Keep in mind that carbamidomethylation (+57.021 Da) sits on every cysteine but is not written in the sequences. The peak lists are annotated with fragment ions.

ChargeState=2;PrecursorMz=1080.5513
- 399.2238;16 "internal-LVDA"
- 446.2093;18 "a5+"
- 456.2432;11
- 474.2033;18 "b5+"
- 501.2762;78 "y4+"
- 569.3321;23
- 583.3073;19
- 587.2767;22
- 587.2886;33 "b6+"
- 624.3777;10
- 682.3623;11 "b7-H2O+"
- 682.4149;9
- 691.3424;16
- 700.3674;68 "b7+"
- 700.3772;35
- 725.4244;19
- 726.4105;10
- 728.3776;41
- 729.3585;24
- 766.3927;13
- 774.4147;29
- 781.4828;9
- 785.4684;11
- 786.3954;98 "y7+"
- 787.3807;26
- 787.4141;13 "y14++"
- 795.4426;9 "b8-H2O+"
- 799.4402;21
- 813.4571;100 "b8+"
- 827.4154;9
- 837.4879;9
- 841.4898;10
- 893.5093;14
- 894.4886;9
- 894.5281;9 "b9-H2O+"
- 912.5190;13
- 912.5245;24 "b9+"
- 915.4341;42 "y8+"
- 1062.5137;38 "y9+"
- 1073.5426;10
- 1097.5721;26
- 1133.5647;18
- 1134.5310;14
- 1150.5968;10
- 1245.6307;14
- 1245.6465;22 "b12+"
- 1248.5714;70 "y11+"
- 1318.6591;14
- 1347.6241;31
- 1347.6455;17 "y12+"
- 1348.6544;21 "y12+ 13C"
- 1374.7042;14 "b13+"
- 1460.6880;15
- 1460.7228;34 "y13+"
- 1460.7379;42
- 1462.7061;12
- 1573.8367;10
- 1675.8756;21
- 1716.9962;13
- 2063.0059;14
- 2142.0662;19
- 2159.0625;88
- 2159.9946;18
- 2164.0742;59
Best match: MADGVLLLVDAFEGPMPQTR 99%
Modifications: none | Molecular formula: C95H154N24O29S2 | Monoisotopic mass: 2159.0755 Da | Matched intensity: 47% | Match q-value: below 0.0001 | Protein: Large ribosomal subunit assembly factor BipA (typA, A0A3M7TIZ1) | Species: Chryseobacterium nematophagum | Neutral mass: 2159.088 Da

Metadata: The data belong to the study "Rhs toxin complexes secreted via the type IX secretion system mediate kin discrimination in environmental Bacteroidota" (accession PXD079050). The sample under study is from Chryseobacterium nematophagum. The study asks how Rhs toxin complexes (RtnA, RtnB, RtnC) of Chryseobacterium nematophagum are secreted and whether secretion depends on the type IX secretion system. Culture supernatant proteins (secretomes) from wild type and a T9SS mutant were compared by label-free proteomics, three replicates each. Experimental condition: material: culture supernatant (secreted proteins); time: overnight culture; extract: TCA precipitation. Protein cleavage by trypsin. The instrument used was timsTOF HT.